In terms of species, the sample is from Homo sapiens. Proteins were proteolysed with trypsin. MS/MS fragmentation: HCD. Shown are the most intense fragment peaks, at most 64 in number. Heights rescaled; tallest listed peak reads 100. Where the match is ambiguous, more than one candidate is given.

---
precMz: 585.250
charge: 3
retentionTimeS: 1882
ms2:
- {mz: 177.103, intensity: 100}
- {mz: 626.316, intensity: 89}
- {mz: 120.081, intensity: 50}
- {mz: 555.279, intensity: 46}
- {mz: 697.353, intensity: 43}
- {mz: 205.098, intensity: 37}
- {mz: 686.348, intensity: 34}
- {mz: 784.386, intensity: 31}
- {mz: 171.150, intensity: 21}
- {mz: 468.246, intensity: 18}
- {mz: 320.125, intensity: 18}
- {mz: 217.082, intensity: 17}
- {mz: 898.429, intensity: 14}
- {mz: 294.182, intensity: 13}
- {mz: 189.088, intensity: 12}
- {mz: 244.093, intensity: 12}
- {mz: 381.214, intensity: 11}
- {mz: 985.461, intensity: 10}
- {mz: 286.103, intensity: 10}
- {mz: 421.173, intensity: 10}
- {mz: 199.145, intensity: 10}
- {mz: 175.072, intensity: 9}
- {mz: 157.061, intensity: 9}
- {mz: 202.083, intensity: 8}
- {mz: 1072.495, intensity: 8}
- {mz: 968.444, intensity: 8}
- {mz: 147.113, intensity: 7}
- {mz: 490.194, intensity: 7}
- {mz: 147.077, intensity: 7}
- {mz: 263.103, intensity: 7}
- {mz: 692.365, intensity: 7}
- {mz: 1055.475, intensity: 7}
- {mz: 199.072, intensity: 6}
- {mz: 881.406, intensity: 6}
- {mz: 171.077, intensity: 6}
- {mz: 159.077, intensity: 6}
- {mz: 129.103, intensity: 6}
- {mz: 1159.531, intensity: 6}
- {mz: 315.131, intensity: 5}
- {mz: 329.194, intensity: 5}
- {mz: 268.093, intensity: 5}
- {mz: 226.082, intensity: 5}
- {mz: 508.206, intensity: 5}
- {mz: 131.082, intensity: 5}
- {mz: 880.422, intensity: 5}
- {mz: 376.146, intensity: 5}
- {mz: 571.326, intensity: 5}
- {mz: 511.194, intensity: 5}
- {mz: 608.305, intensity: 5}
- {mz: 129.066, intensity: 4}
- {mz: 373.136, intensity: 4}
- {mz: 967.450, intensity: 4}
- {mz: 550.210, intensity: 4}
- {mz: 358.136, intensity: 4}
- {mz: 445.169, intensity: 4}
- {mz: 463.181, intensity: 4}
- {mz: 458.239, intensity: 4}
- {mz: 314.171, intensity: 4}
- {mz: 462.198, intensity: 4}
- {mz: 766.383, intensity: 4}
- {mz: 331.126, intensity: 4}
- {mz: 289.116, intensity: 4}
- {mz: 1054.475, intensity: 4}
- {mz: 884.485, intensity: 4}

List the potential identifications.
GFDTSSSSSNSAASSSFK
P(correct): 90%

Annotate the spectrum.
120.081: immonium F | 129.103: y1-H2O | 131.082: int SA-CO | 147.077: int SS-CO | 147.113: y1 | 157.061: int SS-H2O | 159.077: int SA | 171.077: int TS-H2O | 175.072: int SS | 177.103: a2 | 189.088: int TS | 199.072: int DT-H2O | 202.083: int SN | 205.098: b2 | 217.082: int DT | 263.103: int FD | 289.116: int SSN | 294.182: y2 | 320.125: b3 | 376.146: int SSSN | 381.214: y3 | 421.173: b4 | 468.246: y4 | 490.194: b5-H2O | 508.206: b5 | 555.279: y5 | 608.305: y6-H2O | 626.316: y6 | 697.353: y7 | 766.383: y8-H2O | 784.386: y8 | 880.422: y9-H2O | 881.406: y9-NH3 | 898.429: y9 | 967.450: y10-H2O | 968.444: y10-NH3 | 985.461: y10 | 1054.475: y11-H2O | 1055.475: y11-NH3 | 1072.495: y11 | 1159.531: y12

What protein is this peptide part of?
Nuclear pore complex protein Nup153 (NUP153, P49790), residues 887 to 904.

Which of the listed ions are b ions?
b2, b3, b4 and b5.